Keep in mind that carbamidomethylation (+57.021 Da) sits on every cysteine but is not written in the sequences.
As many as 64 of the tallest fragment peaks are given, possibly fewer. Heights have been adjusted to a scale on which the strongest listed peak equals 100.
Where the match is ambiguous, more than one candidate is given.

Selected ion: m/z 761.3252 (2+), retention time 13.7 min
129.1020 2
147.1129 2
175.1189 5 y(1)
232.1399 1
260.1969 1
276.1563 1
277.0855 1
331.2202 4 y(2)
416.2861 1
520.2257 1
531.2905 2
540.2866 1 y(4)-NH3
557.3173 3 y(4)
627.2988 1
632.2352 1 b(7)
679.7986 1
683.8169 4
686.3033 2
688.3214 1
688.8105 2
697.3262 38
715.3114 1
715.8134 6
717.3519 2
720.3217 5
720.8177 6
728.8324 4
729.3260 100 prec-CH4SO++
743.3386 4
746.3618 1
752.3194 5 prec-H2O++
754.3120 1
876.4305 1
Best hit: M(ox)GPSGGEGM(ox)EPERR [high, 90%]
PTMs: oxidation on M1 and oxidation on M9
Chemical formula: C58H96N20O24S2
Theoretical neutral mass: 1520.6348 Da
Precursor error: +0.7 ppm
Matched intensity: 56%
Protein's organism: Homo sapiens
Order not fixed by the main ion series: M1-E7, G8-E10, P11-E12

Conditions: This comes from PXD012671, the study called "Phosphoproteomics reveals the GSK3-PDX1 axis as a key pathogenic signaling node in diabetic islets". The study's record names Homo sapiens and Mus musculus. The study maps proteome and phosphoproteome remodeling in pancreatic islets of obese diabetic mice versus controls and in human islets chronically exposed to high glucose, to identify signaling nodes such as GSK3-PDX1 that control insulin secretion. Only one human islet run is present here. Recorded for this sample: material: pancreatic islets. The protease used was trypsin. Mass spectrometer Q Exactive, fragmentation HCD.